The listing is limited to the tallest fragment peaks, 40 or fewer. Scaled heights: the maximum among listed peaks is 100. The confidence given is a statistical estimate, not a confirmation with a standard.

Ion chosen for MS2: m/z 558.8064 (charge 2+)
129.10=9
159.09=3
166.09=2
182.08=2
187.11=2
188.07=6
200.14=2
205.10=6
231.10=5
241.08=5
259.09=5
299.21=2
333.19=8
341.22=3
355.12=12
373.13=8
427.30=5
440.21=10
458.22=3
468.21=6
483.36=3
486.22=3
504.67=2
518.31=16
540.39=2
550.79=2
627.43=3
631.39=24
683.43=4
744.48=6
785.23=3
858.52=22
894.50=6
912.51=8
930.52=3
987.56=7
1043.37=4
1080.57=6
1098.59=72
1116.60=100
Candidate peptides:
#1 EENILGKKW: very strong
Formula: C51H81N13O15
Error: +0.7 ppm
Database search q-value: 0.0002
Protein: Dynein axonemal heavy chain 6 (DNAH6, Q9C0G6)
Organism: Homo sapiens
Labelled peaks: y1+ (205.10), y2+ (333.19), y4+ (518.31), y5+ (631.39), y6+ (744.48), y7+ (858.52), y8+ (987.56), b2+ (259.09), b3+ (373.13), b4+ (486.22), b8+ (912.51), b2-H2O+ (241.08), b3-H2O+ (355.12), b4-H2O+ (468.21), b8-H2O+ (894.50), a2+ (231.10), a4+ (458.22), parent+ (1116.60), internal LGK (299.21), internal NIL (341.22), internal LGKK (427.30), W immonium (159.09)

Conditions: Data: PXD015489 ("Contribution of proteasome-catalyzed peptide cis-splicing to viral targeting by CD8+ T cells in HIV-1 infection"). Taxonomy: Homo sapiens. The study asks whether proteasome-catalyzed peptide cis-splicing generates HLA class I-bound HIV-1 epitopes on infected cells. HLA-I peptides were immunoprecipitated from HIV-1-infected and uninfected human cell lines (C8166 T cells and CD4.221 single HLA allele transfectants) and sequenced de novo by LC-MS/MS to find spliced viral peptides. No enzymatic digestion preceded the measurement of these peptides. Source instrument: Orbitrap Fusion Lumos.